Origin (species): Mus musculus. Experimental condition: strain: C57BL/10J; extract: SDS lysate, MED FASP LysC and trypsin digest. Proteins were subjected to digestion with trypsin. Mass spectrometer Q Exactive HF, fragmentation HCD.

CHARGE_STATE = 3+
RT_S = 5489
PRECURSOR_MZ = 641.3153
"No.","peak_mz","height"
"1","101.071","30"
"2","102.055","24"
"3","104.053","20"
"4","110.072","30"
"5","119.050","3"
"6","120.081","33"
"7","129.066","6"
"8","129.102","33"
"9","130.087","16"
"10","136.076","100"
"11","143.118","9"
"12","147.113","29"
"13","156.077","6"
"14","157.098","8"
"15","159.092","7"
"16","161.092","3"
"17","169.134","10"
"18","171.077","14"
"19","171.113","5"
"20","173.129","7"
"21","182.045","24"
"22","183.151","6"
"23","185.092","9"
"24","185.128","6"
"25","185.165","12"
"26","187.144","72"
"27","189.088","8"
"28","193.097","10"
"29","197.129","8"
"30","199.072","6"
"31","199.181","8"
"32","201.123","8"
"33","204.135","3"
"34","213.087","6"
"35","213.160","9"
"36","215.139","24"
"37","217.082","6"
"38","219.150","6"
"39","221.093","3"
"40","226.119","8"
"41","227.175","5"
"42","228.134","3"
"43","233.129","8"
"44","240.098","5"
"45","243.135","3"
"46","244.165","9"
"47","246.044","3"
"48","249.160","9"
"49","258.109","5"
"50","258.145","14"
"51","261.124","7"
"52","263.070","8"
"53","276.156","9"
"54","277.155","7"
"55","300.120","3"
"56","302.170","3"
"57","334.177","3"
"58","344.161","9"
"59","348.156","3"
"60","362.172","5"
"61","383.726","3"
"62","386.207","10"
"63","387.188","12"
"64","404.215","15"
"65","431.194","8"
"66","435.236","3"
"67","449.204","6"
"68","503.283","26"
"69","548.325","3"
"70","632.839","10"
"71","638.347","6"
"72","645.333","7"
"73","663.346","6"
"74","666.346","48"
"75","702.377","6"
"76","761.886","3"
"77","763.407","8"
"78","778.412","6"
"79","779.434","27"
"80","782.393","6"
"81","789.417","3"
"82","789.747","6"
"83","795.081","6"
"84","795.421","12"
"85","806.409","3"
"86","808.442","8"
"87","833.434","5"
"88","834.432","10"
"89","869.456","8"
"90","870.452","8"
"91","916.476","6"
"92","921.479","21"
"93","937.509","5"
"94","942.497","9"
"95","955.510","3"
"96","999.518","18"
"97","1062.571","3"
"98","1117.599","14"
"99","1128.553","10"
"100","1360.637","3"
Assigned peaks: 101.071 is imm Q, 102.055 is imm E, 104.053 is imm M, 129.102 is y(1)-18, 130.087 is y(1)-17, 136.076 is imm Y, 147.113 is y(1), 157.098 is internal SP-28, 173.129 is internal IS-28, 185.092 is internal SP, 187.144 is a(2), 193.097 is internal GY-28, 197.129 is b(2)-18, 201.123 is internal IS, 215.139 is b(2), 221.093 is internal GY, 228.134 is internal VQ, 233.129 is internal PY-28, 240.098 is internal QE-18, 249.160 is internal YL-28, 258.109 is internal QE, 258.145 is y(2)-18, 261.124 is internal PY, 276.156 is y(2), 277.155 is internal YL, 302.170 is b(3), 334.177 is internal GYL, 344.161 is internal PYT-18, 348.156 is internal SPY, 362.172 is internal PYT, 386.207 is y(3)-18, 387.188 is y(3)-17, 404.215 is y(3), 449.204 is internal SPYT, 503.283 is y(4), 645.333 is b(6)-18, 666.346 is y(5), 779.434 is y(6), 942.497 is y(7), 999.518 is y(8), 1128.553 is y(9), 1360.637 is y(11)
Proposed peptides: {"TISPYTMEGYLYVQEK": "99%"}
Molecular formula: C88H132N18O28S
Explained intensity: 60%
Bond coverage: 12 of 15
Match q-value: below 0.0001
Precursor neutral mass: 1920.924 Da
Order taken from the database: T1-I2, P4-Y5, T6-M7